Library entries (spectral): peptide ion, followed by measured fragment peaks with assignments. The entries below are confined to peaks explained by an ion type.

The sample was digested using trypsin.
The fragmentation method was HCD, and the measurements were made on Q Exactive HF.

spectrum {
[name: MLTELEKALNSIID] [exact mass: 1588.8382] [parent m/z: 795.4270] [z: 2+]
#mass	I(rel)	label
173.1286	76	int. SI-CO
184.0707	48	int. NS-H2O
185.1275	50	int. AL
197.1276	55	int. LT-H2O
199.1806	71	int. II-CO
201.1225	60	int. SI
202.0835	75	int. NS
203.1029	58	int. TE-CO
215.1393	69	int. LT
217.1369	999	a(2)+
227.1746	56	int. II
231.0972	183	int. TE
243.1347	70	int. EL
245.1319	410	b(2)+
247.1281	450	y(2)+
297.1543	113	int. LNS-H2O
315.1656	121	int. LNS
326.1700	51	int. LTE-H2O
328.1676	104	b(3)-H2O+
344.1819	140	int. LTE
346.1783	137	b(3)+
442.2613	44	int. LEKA
457.2094	127	b(4)-H2O+
473.2254	87	int. TELE
475.2223	141	b(4)+
560.3104	58	a(5)+
570.2928	78	b(5)-H2O+
588.3010	45	b(5)+
672.3549	68	b(12)++
699.3385	59	b(6)-H2O+
717.3465	84	b(6)+
721.3816	65	y(13)-NH3++
845.4445	42	b(7)+
898.4696	102	b(8)-H2O+
916.4802	222	b(8)+
1029.5789	134	b(9)+
1212.6305	84	b(11)-H2O+
1213.5975	68	b(11)-NH3+
1230.6288	81	b(11)+
}
Match confidence: high, 99%

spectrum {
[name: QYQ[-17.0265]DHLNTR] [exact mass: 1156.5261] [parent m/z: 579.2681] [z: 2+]
#mass	I(rel)	label
84.0448	529	imm. Q-NH3
86.0968	999	imm. L/I
87.0557	131	imm. N
88.0396	222	imm. D
101.0711	840	a(1)+
110.0714	700	imm. H
136.0755	972	imm. Y
158.0923	94	y(1)-NH3+
175.1189	442	y(1)+
216.0975	91	int. NT
275.1022	162	b(2)-NH3+
276.1653	202	y(2)+
292.1289	139	b(2)+
320.6791	344	y(5)++
378.1940	96	y(6)++
390.2085	466	y(3)+
403.1595	94	b(3)+
433.7117	183	y(7)++
503.2942	572	y(4)+
570.7614	152	precursor-NH3++
623.3179	99	y(5)-NH3+
627.2507	188	a(5)+
640.3525	392	y(5)+
655.2471	188	b(5)+
755.3809	280	y(6)+
}
Match confidence: fairly high, 85%